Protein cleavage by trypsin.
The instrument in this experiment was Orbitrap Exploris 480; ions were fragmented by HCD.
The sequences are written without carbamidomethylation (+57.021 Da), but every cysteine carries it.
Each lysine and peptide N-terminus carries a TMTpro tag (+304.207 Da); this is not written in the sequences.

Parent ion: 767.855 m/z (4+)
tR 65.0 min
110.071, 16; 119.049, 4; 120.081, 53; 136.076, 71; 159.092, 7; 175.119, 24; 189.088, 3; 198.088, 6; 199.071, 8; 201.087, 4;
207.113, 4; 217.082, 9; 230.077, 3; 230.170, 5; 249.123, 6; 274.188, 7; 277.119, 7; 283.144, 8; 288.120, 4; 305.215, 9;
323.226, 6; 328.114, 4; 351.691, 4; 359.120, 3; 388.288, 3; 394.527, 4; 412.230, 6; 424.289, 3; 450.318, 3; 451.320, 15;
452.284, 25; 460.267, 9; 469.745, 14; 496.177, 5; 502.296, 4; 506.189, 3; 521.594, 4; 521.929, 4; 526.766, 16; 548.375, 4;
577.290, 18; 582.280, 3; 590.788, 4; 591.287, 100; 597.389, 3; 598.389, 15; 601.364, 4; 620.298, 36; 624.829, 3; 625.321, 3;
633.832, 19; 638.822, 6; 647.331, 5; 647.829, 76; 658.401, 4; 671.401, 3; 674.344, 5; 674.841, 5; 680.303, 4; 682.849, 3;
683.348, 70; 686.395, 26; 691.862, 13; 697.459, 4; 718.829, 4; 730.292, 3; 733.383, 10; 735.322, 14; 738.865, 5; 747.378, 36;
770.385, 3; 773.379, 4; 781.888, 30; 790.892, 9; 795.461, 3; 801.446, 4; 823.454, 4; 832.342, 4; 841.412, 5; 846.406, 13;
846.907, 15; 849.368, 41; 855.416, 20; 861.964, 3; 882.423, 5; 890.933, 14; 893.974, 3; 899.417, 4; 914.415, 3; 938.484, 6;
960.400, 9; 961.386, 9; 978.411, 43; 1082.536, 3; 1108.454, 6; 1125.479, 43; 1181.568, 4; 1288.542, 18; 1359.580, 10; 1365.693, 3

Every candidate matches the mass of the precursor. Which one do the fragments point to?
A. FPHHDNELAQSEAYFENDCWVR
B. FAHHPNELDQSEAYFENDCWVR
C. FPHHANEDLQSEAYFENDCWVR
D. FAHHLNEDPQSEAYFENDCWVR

Selected: A, FPHHDNELAQSEAYFENDCWVR. Looking at matched b and y ions, we get 27 for A, 18 for B, 21 for C and 18 for D.

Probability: 99%
Identified fragments:
591.29,b7++
647.83,b8++
136.08,imm Y
683.35,b9++
120.08,imm F
1125.48,y8
978.41,y7
849.37,y6
620.30,y4
747.38,b10++
781.89,b11-H2O++
686.40,b3
452.28,b1
175.12,y1
855.42,b12++
1288.54,y9
526.77,b6++
110.07,imm H
846.91,b12-NH3++
735.32,y5
890.93,b13++
469.75,b5++
846.41,b12-H2O++
1359.58,y10
217.08,internal-SE
961.39,y7-NH3
960.40,y7-H2O
305.22,cleaved tag
460.27,y3
790.89,b11++
199.07,internal-SE-H2O
159.09,imm W
274.19,y2
277.12,internal-FE
938.48,b5
638.82,b8-H2O++
412.23,b4++
1108.45,y8-NH3
249.12,internal-FE-CO
674.84,b9-NH3++
882.42,b13-NH3++
738.87,b10-NH3++
496.18,internal-HDNE
674.34,b9-H2O++
288.12,internal-SEA
832.34,y6-NH3
823.45,b4
201.09,internal-EA
394.53,b7+++
1181.57,b7
658.40,a3
795.46,a4
424.29,a1
1365.69,b9
359.12,internal-DNE
582.28,b7-H2O++
230.08,internal-DN
189.09,internal-SE-CO
730.29,internal-PHHDNE
506.19,internal-FEND